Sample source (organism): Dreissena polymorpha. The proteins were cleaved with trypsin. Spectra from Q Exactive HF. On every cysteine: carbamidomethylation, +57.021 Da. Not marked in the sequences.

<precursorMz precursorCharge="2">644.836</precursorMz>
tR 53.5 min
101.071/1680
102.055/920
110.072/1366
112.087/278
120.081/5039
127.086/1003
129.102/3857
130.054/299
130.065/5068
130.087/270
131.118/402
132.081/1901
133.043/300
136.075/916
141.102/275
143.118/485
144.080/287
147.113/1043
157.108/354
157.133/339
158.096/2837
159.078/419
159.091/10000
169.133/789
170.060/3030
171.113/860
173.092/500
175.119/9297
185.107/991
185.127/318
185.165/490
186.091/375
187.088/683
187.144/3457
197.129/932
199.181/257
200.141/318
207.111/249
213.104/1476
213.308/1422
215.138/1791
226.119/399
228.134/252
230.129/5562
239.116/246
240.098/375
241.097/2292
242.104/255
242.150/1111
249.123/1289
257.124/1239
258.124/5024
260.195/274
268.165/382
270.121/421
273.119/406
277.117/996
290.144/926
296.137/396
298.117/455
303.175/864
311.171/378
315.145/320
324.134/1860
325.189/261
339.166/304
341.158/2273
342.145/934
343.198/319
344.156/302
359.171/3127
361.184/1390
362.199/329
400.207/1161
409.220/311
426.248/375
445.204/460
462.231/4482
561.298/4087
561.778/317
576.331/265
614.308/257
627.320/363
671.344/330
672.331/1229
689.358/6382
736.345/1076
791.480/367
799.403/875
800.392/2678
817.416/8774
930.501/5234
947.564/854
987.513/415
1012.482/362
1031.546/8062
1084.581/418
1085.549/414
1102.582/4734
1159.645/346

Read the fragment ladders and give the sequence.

The uncharged mass of the precursor at m/z 644.836 (2+) is 1287.657 Da.

y ladder, starting at 19.018 for water plus a proton, read from the C-terminus:
y1 175.119: +156.101 = R
y2 290.144: +115.025 = D
y3 361.184: +71.040 = A
y4 462.231: +101.047 = T
y5 561.298: +99.067 = V
y6 689.358: +128.060 = Q
y7 817.416: +128.058 = Q
y8 930.501: +113.085 = L/I
y9 1031.546: +101.045 = T
y10 1102.582: +71.036 = A
From the last y ion up to MH+: 186.08 = W

b ladder, read from the N-terminal end, beginning with a proton (1.007):
b2 258.124: +257.117 = a gap that fits A + W, or E + Q (order open)
b3 359.171: +101.047 = T

The peptide in the match is WATLQQVTADR, at 1287.657 Da by calculation. The ladders do not distinguish L from I.

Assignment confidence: 99%
Peaks accounted for: 101.07 immonium Q, 112.09 immonium R-NH3, 157.11 y1-H2O, 159.09 immonium W, 173.09 internal-AT, 175.12 y1, 187.14 internal-TL-CO, 197.13 internal-TL-H2O, 200.14 internal-QV-CO, 215.14 internal-TL, 228.13 internal-QV, 230.13 a2, 242.15 internal-LQ, 257.12 internal-QQ, 258.12 b2, 273.12 y2-NH3, 290.14 y2, 325.19 internal-TLQ-H2O, 341.16 b3-H2O, 343.20 internal-TLQ, 344.16 y3-NH3, 359.17 b3, 361.18 y3, 400.21 y7-H2O++, 445.20 y4-NH3, 462.23 y4, 561.30 y5, 671.34 y6-H2O, 672.33 y6-NH3, 689.36 y6, 799.40 y7-H2O, 800.39 y7-NH3, 817.42 y7, 930.50 y8, 1031.55 y9, 1084.58 y10-H2O, 1085.55 y10-NH3, 1102.58 y10